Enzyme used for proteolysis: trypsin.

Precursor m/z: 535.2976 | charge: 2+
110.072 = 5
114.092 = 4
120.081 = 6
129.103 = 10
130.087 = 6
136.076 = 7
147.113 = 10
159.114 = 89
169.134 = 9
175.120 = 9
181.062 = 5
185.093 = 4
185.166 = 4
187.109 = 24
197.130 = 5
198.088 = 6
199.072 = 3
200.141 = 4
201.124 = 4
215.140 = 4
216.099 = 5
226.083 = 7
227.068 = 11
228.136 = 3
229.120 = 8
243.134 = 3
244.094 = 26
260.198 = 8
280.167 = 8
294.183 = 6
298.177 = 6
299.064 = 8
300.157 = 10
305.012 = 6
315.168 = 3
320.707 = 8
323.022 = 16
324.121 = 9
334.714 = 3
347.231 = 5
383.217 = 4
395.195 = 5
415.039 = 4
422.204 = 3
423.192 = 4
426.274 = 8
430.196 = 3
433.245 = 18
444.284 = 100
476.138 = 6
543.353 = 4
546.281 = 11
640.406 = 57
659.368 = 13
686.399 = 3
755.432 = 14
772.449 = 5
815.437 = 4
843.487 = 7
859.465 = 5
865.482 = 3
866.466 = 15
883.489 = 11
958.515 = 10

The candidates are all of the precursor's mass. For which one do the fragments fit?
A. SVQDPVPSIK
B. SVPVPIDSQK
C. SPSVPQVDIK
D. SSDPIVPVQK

The answer is A. A count of matched b and y ions gives 12 for A, 3 for B, 3 for C and 1 for D.

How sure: 99%
Annotation:
129.10  y1-H2O
130.09  y1-NH3
147.11  y1
159.11  a2
169.13  int PV-CO
185.09  int PS
187.11  b2
197.13  int PV
200.14  int VQ-CO
201.12  int SI
216.10  int QD-CO
228.14  int VQ
244.09  int QD
260.20  y2
280.17  int PSI-H2O
294.18  int PVP
298.18  int PSI
315.17  b3
320.71  y6++
347.23  y3
426.27  y4-H2O
430.20  b4
433.25  y8-H2O++
444.28  y4
543.35  y5
640.41  y6
755.43  y7
865.48  y8-H2O
866.47  y8-NH3
883.49  y8